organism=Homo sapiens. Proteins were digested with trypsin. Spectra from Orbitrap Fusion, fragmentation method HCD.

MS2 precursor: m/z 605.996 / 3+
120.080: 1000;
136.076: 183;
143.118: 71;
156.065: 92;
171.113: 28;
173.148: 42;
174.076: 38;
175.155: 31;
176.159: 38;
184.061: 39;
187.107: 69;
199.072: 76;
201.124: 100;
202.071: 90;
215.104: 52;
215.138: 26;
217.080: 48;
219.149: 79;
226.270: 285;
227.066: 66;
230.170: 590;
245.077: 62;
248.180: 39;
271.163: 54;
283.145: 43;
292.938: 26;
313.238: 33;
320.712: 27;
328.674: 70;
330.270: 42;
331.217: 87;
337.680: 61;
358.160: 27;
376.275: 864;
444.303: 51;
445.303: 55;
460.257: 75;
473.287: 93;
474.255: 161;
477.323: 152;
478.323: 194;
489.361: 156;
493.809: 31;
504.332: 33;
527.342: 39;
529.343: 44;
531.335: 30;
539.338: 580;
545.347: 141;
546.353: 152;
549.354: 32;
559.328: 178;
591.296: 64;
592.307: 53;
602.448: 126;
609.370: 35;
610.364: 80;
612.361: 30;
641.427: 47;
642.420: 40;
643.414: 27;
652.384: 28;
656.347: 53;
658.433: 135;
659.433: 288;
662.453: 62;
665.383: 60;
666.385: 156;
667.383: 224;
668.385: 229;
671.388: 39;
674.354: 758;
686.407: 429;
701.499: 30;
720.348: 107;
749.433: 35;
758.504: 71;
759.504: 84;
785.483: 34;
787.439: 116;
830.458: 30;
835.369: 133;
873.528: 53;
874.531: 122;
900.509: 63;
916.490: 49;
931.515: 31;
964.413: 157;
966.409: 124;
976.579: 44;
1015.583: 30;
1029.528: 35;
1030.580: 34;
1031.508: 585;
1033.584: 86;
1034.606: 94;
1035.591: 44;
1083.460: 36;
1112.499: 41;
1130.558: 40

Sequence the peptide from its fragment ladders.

Precursor (3+) at m/z 605.996: neutral mass 1814.966 Da.

In the y series, reading runs from the C-terminus and begins at water plus a proton (19.018):
y1 376.275: +357.257 = K(+229.16)
y2 539.338: +163.063 = Y
y3 686.407: +147.069 = F
y5 900.509: +214.102 = perhaps D + V (order unknown)
Subtracting the last y ion from MH+: 915.46 = a gap (residues unknown)

In the b series, reading runs from the N-terminus and begins at a proton (1.007):
b1 331.217: +330.210 = T with the terminal +229.16
b? 559.328: +228.111 = perhaps D + L/I, or E + V, or M + P (order unknown)
b? 674.354: +115.026 = D
b? 787.439: +113.085 = L/I
b? 916.490: +129.051 = E
b? 1031.508: +115.018 = D

Given the precursor mass, the b ion at 1031.508 and the y ion at 686.407 break bonds that are 99.07 apart: V

Combined: (tmt)-T[228.111 Da]DLEDVFYK(tmt). These steps give only the mass of each gap. Leu and Ile weigh the same, so both are written L.

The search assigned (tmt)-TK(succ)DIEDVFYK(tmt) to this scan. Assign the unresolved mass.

- K(succ): calculated 228.111, observed 228.111
Whole peptide: calculated 1814.971 Da, measured 1814.966.

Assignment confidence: fairly confident, 90%
Peak labels: imm. F (120.08); y1 (376.28); b3 (674.35); whole tag (230.17); b6 (1031.51); y2 (539.34); y3 (686.41); imm. Y (136.08); b2 (559.33); b4 (787.44); b1 (331.22); b3-H2O++ (328.67); int DV-CO (187.11); int ED-H2O (227.07); y5 (900.51); int ED (245.08); b3++ (337.68); b2-H2O++ (271.16); b3-H2O (656.35); int DV (215.10); b5 (916.49); int ED-CO (217.08); a2 (531.34); int DIE (358.16)